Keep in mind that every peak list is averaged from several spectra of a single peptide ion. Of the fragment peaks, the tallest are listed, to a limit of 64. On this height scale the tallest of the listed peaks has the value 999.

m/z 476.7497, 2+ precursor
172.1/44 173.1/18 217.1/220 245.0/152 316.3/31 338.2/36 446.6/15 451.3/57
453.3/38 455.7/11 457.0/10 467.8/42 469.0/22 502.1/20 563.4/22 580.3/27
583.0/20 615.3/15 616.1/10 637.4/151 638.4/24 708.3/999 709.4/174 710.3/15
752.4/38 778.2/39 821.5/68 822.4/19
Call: MIAGELYR
Assignment confidence: firm
Other contenders: -
Mods: none
Matched intensity: 89%
Source protein: Maltose O-acetyltransferase (maa, P77791)
Position in protein: 8-15
Protein's organism: Escherichia coli
Order taken from the database: none
Peak assignments: 708.3 y6, 217.1 a2, 709.4 y6 isotope, 245.0 b2, 637.4 y5, 821.5 y7, 451.3 y3, 467.8 p-H2O 2+, 778.2 b7, 338.2 y2, 316.3 b3, 580.3 y4, 638.4 y5 isotope, 563.4 y4-NH3, 822.4 y7 isotope, 615.3 b6

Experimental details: Biological source: Escherichia coli. Method used for fragmentation: CID. The fragment scans are low resolution (about ±0.5 m/z).